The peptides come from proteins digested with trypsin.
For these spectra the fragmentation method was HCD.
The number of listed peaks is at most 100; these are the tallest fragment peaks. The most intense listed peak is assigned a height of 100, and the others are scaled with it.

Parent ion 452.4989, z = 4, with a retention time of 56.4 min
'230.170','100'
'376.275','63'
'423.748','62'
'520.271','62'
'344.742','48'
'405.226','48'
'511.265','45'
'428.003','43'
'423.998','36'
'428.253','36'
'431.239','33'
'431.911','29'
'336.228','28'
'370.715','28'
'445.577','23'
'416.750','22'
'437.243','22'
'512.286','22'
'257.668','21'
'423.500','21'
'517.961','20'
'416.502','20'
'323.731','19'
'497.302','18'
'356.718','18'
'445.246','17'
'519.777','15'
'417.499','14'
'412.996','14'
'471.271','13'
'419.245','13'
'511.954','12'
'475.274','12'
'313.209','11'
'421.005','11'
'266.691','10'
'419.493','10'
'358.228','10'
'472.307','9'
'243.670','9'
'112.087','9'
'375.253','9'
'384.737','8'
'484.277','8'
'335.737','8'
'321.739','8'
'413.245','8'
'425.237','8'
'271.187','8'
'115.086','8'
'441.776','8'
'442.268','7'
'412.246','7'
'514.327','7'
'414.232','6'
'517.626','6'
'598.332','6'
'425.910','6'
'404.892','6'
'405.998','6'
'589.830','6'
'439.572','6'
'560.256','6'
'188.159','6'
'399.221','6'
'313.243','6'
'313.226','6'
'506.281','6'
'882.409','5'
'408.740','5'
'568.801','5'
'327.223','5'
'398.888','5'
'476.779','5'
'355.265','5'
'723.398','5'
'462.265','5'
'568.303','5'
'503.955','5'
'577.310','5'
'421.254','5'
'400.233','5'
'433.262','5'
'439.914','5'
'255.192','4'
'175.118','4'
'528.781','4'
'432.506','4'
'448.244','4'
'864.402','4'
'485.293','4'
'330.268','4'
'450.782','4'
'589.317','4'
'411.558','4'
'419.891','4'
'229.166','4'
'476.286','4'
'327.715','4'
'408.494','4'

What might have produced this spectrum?
(tmt)-QRPES(ph)PDRRK(tmt) [firm]

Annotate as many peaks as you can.
376.275: y1
266.691: y2++
344.742: y3++
450.782: y5++
358.228: b1
514.327: b2
257.668: b2++
370.715: b4++
560.256: b7++
336.228: y3-NH3++
441.776: y5-H2O++
442.268: y5-NH3++
485.293: y6-H3PO4++
497.302: b2-NH3
723.398: b4-NH3
405.226: b5-H3PO4++
511.265: b7-H3PO4++
589.317: b8-H3PO4++
428.003: precursor-H3PO4++++
448.244: precursor-NH3++++
112.087: Imm-R-NH3
230.170: tag ion
428.253: precursor-H3PO4++++ iso1

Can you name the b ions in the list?
b1, b2, b4 and b7.

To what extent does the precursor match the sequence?
The calculated m/z comes out at 452.4990, for an error of -0.1 ppm.

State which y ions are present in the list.
y1, y2, y3 and y5.